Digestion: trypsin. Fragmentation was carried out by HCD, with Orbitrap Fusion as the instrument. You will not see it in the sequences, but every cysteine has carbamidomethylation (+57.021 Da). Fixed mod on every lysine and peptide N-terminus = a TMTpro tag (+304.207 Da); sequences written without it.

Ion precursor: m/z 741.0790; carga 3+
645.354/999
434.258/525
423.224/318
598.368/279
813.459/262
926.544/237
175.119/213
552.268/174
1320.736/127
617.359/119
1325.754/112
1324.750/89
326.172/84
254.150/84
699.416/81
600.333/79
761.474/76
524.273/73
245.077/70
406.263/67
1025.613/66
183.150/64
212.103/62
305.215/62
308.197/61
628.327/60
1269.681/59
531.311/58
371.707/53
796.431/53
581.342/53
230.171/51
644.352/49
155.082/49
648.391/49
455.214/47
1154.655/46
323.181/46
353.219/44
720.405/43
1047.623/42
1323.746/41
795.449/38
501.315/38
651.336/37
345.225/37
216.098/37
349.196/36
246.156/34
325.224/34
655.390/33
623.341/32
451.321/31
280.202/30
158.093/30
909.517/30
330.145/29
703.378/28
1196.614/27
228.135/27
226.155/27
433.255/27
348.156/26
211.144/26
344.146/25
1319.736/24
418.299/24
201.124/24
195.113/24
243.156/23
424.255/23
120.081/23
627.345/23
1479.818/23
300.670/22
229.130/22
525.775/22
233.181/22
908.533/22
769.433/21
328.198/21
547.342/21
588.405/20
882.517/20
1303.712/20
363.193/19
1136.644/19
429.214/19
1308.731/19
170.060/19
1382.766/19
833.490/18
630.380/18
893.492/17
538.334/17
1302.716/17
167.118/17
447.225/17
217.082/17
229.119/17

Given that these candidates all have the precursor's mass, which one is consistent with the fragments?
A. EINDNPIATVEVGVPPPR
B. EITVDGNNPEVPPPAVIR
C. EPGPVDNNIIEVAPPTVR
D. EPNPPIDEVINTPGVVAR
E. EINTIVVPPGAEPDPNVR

Answer D: EPNPPIDEVINTPGVVAR.

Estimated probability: 99%
Fragment annotation:
645.354,b3
434.258,b1
423.224,int(PPID)
598.368,y6
813.459,y8
926.544,y9
175.119,y1
552.268,int(PPIDE)
617.359,a3
326.172,int(PID)
254.150,int(PGV)
699.416,y7
245.077,int(DE)
406.263,a1
1025.613,y10
183.150,int(PI-CO)
212.103,int(PN)
305.215,whole tag
308.197,int(PPI)
628.327,b3-NH3
1269.681,y12
531.311,b2
796.431,y8-NH3
581.342,y6-NH3
155.082,int(PG)
455.214,int(PIDE)
1154.655,y11
353.219,int(PGVV)
795.449,y8-H2O
501.315,y5
651.336,int(PPIDEV)
345.225,y3
216.098,int(NT)
246.156,y2
158.093,y1-NH3
909.517,y9-NH3
1196.614,b8
228.135,int(IN)
211.144,int(PI)
344.146,int(DEV)
201.124,int(ID-CO)
195.113,int(PP)
424.255,int(PGVVA)
627.345,b3-H2O
1479.818,y14
229.130,y2-NH3
908.533,y9-H2O
328.198,y3-NH3
1136.644,y11-H2O
1382.766,y13
167.118,int(PP-CO)
217.082,int(DE-CO)
229.119,int(ID)